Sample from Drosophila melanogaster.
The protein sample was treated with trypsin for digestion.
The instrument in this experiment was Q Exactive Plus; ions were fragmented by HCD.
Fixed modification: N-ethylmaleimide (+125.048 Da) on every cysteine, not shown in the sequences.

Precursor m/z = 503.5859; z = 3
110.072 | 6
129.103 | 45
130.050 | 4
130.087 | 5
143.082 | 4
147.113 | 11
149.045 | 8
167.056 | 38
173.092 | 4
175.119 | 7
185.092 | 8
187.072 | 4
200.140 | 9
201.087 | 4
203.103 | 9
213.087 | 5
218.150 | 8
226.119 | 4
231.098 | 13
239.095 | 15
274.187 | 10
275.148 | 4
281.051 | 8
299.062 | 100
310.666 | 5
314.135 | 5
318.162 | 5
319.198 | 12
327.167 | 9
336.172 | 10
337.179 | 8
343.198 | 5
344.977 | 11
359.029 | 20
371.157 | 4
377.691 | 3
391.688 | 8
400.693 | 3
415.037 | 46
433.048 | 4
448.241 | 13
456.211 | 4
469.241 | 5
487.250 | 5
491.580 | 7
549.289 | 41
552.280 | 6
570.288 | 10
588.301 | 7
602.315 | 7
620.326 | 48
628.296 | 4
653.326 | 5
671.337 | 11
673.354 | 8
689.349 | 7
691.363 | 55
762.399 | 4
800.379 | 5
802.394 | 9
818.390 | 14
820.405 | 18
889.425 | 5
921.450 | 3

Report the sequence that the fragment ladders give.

Converting the precursor at m/z 503.5859 (3+) to neutral mass gives 1507.736 Da.

y series, reading in from the C-terminus, initial value water plus a proton (19.018):
y1 147.113: +128.095 = K
y2 218.150: +71.037 = A
y3 319.198: +101.048 = T
y4 448.241: +129.043 = E
y5 549.289: +101.048 = T
y6 620.326: +71.037 = A
y7 691.363: +71.037 = A
y8 820.405: +129.042 = E
y9 921.450: +101.045 = T
Last y ion to MH+: 587.29 = a stretch that the mass alone does not identify

b series, reading in from the N-terminus, initial value a proton (1.007):
b2 200.140: +199.133 = a gap (could be A + K, in either order)
b 487.250: +287.110 = a gap (could be T + W, in either order)
b 588.301: +101.051 = T
b 689.349: +101.048 = T
b 818.390: +129.041 = E
b 889.425: +71.035 = A

The steps fix [199.133][287.110]TTEAATETAK, where a mass stands for residues that they leave open.

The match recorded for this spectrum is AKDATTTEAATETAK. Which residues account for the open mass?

199.133 = AK (calculated 199.132)
287.110 = DAT (calculated 287.112)
Total: 1507.737 Da calculated, 1507.736 Da from the precursor.

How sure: 0.99
What each peak is: 691.36 is y7 | 620.33 is y6 | 129.10 is y1-H2O | 549.29 is y5 | 820.41 is y8 | 818.39 is b8 | 448.24 is y4 | 231.10 is internal TE | 319.20 is y3 | 671.34 is b7-H2O | 147.11 is y1 | 336.17 is b7-H2O++ | 570.29 is b6-H2O | 200.14 is b2 | 203.10 is internal TT | 802.39 is y8-H2O | 337.18 is y7-H2O++ | 218.15 is y2 | 673.35 is y7-H2O | 185.09 is b4-NH3++ | 689.35 is b7 | 588.30 is b6 | 602.32 is y6-H2O | 213.09 is internal TE-H2O | 800.38 is b8-H2O | 889.43 is b9 | 469.24 is b5-H2O | 487.25 is b5 | 130.09 is y1-NH3 | 310.67 is y6++ | 173.09 is internal AT | 143.08 is internal AA | 275.15 is y5++ | 187.07 is internal DA | 201.09 is internal EA | 921.45 is y9 | 400.69 is b8-H2O++